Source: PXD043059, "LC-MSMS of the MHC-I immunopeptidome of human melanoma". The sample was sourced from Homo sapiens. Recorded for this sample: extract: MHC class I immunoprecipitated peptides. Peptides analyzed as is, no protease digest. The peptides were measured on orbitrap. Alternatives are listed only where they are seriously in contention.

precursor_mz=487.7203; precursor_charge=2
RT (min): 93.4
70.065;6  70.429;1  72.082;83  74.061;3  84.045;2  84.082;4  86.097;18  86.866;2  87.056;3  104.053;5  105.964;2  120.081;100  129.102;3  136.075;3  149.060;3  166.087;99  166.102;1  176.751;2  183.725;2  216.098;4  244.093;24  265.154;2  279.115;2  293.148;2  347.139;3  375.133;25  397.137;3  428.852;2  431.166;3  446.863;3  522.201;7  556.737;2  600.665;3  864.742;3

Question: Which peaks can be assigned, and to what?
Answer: 72.082 is imm V, 74.061 is imm T, 84.045 is imm E-H2O, 87.056 is a1, 104.053 is imm M, 120.081 is imm F, 166.087 is y1, 216.098 is a2, 244.093 is b2, 265.154 is y2, 279.115 is int(MF), 347.139 is a3, 375.133 is b3, 522.201 is b4

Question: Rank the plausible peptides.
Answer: NEMFSTVF, probability 98%